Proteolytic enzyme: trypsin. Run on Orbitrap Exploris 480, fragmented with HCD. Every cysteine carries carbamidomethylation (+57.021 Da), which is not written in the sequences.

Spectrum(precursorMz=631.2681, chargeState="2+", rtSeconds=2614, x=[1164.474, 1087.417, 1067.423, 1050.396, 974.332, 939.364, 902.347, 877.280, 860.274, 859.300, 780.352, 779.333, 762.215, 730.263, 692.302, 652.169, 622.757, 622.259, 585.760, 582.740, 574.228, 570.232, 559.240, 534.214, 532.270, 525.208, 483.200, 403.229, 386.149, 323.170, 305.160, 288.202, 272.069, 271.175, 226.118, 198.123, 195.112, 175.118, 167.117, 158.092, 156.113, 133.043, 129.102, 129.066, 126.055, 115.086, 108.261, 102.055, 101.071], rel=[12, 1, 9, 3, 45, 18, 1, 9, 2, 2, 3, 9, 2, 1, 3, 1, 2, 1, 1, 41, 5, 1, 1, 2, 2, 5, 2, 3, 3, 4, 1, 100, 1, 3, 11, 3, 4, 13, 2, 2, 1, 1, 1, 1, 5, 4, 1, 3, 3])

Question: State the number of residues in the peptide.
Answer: Residue count: 10.

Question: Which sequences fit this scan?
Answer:
- PPQCSCEDIR (confidence 99%)

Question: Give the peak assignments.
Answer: 175.118 -> y1, 288.202 -> y2, 403.229 -> y3, 532.270 -> y4, 692.302 -> y5, 779.333 -> y6, 939.364 -> y7, 1067.423 -> y8, 534.214 -> y8^2+, 1164.474 -> y9, 582.740 -> y9^2+, 195.112 -> b2, 323.170 -> b3, 483.200 -> b4, 570.232 -> b5, 730.263 -> b6, 859.300 -> b7, 974.332 -> b8, 1087.417 -> b9, 158.092 -> y1-17, 271.175 -> y2-17, 1050.396 -> y8-17, 525.208 -> y8-18^2+, 574.228 -> y9-17^2+, 305.160 -> b3-18, 167.117 -> a2, 622.259 -> parent-18^2+, 622.757 -> parent-17^2+, 198.123 -> PQ-28 internal, 226.118 -> PQ internal, 386.149 -> PQC internal, 101.071 -> immonium Q, 102.055 -> immonium E, 133.043 -> immonium C(cam)

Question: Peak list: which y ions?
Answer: y1, y2, y3, y4, y5, y6, y7, y8 and y9.

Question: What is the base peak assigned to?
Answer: m/z 288.202 is identified as y2, representing the last 2 residues (IR), charge 1+.